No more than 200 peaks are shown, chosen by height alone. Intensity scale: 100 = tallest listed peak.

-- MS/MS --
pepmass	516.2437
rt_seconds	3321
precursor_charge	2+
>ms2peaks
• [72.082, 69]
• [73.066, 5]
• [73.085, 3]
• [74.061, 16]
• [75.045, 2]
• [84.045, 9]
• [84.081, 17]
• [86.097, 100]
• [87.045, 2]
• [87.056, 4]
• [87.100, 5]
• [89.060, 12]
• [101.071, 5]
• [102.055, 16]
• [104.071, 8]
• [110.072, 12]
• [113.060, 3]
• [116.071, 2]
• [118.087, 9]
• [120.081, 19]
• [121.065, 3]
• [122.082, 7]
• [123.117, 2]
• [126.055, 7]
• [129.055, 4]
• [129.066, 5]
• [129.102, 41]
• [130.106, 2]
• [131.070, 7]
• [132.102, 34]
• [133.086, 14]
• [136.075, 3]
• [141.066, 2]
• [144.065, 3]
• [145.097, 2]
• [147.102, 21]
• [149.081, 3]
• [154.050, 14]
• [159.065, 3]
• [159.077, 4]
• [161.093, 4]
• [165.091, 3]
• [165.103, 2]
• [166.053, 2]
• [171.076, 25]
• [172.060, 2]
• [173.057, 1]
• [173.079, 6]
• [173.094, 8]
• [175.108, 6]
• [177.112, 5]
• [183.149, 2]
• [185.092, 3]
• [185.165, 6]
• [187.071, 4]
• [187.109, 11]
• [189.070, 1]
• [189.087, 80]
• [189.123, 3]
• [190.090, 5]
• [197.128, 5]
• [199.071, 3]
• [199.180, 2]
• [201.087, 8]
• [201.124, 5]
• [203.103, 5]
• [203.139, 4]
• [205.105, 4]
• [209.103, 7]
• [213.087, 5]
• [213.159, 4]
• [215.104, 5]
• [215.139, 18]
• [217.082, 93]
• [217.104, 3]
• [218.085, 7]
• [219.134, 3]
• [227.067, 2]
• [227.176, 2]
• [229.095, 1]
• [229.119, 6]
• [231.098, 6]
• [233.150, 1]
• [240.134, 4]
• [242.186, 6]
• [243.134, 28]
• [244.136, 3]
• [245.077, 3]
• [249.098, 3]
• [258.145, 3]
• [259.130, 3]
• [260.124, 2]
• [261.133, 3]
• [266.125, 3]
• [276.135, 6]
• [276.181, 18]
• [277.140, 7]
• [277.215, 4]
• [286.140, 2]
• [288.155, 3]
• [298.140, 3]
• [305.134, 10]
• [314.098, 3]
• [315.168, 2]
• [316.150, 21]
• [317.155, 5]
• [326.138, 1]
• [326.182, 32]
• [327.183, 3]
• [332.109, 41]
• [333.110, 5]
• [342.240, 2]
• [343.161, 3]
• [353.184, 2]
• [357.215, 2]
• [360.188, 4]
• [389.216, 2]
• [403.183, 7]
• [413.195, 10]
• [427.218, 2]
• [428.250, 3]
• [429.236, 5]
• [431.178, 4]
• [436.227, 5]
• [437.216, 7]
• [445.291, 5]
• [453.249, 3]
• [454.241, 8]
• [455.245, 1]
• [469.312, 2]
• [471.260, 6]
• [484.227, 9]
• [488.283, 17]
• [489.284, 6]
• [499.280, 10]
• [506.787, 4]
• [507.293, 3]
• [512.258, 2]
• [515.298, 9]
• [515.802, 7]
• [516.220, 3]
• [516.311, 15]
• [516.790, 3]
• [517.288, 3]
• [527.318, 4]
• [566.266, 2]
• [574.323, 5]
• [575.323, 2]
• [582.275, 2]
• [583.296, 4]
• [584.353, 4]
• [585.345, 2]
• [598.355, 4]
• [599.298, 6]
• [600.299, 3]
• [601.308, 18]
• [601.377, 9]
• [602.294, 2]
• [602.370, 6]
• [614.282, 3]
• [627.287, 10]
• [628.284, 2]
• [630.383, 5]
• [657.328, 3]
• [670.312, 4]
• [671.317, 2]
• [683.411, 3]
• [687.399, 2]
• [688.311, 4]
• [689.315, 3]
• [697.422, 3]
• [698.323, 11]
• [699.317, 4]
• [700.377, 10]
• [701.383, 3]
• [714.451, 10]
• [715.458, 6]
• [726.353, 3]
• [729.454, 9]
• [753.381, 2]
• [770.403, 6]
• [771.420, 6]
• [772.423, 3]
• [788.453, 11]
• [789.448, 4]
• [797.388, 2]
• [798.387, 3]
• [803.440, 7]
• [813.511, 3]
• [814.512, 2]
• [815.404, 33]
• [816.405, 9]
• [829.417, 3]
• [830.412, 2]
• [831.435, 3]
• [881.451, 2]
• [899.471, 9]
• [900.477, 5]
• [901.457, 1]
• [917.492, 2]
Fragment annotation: 217.08 -> b2, 189.09 -> a2, 72.08 -> imm. V, 332.11 -> b3, 815.40 -> y7, 326.18 -> y3, 120.08 -> imm. F, 601.31 -> y5, 102.06 -> imm. E, 110.07 -> imm. H, 700.38 -> y6, 413.20 -> FQH internal, 118.09 -> y1, 84.05 -> imm. E-H2O, 816.41 -> y7 M+1, 484.23 -> FQHA internal, 454.24 -> y4, 218.09 -> b2 M+1, 437.22 -> y4-NH3, 403.18 -> a4, 101.07 -> imm. Q, 436.23 -> y4-H2O, 190.09 -> a2 M+1, 333.11 -> b3 M+1, 431.18 -> b4, 701.38 -> y6 M+1, 327.18 -> y3 M+1, 189.12 -> y2, 199.07 -> b2-H2O, 73.09 -> imm. V M+1, 314.10 -> b3-H2O, 797.39 -> y7-H2O, 512.26 -> VFQH internal, 455.25 -> y4 M+1
Hits:
#1 SEDVFQHAV, confident
Modifications: none; Chemical formula: C45H66N12O16; Theoretical neutral mass: 1030.4720 Da; Mass error: +0.8 ppm; Explained intensity: 35%; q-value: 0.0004; Protein's organism: Homo sapiens; Observed mass: 1030.473 Da; Residues the ladder does not order: S1-E2

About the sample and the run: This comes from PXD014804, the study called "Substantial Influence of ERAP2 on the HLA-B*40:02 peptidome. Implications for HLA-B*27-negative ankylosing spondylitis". Organism: Homo sapiens. The study asks how the aminopeptidase ERAP2 shapes the peptide repertoire presented by HLA-B*40:02, an MHC class I allele linked to ankylosing spondylitis. HLA-B*40:02-bound peptides from wild-type and CRISPR ERAP2-knockout C1R-B*40:02 transfectant cells were compared by label-free quantitative LC-MS/MS, with three independent preparations per cell line. Proteolytic digestion was not part of the sample preparation. Instrument used: Q Exactive. Fragmentation used: HCD.